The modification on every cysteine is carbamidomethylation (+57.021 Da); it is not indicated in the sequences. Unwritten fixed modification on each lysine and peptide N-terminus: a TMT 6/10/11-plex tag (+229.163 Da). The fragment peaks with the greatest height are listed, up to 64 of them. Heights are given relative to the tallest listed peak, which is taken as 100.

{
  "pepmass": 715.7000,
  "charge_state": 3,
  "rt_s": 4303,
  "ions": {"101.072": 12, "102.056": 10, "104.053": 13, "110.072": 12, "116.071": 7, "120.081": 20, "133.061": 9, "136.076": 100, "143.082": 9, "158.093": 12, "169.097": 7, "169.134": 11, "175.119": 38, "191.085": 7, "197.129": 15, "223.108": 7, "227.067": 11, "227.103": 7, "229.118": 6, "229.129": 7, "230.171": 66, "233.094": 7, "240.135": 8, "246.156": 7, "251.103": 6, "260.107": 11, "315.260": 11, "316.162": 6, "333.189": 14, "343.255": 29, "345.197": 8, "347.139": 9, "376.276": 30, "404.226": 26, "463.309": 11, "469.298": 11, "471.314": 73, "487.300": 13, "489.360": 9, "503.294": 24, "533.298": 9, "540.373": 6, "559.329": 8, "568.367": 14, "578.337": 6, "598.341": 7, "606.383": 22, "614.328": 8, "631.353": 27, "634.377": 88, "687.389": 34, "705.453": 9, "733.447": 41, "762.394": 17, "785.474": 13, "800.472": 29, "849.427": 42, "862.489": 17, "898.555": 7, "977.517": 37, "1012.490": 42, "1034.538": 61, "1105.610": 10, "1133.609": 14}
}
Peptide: LQYVEDGVYSMQVASAR
Posterior probability: 0.99
Mods: only the fixed ones
Formula: C91[13C]4H150N23[15N]O30S
Mass error: +0.3 ppm
Bond coverage: 16 of 16
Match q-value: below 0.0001
Observed mass: 2144.078 Da
Stretches of unproven order: none
Fragment ions: 101.07 -> immonium Q; 102.06 -> immonium E; 104.05 -> immonium M; 136.08 -> immonium Y; 158.09 -> y1-NH3; 175.12 -> y1; 223.11 -> internal YS-CO; 229.12 -> internal VE; 229.13 -> y2-NH3; 230.17 -> whole tag; 233.09 -> internal YS-H2O; 246.16 -> y2; 251.10 -> internal YS; 260.11 -> internal MQ; 315.26 -> a1; 316.16 -> y3-NH3; 333.19 -> y3; 343.26 -> b1; 347.14 -> internal SMQ; 404.23 -> y4; 471.31 -> b2; 503.29 -> y5; 606.38 -> a3; 614.33 -> y6-NH3; 631.35 -> y6; 634.38 -> b3; 705.45 -> a4; 733.45 -> b4; 762.39 -> y7; 849.43 -> y8; 862.49 -> b5; 977.52 -> b6; 1012.49 -> y9; 1034.54 -> b7; 1105.61 -> a8; 1133.61 -> b8

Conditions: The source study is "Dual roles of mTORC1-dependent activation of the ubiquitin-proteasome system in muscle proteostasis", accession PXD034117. The origin of the sample is Mus musculus. Conditions of this sample: material: skeletal muscle. Proteins were subjected to digestion with trypsin. Instrument: Q Exactive HF.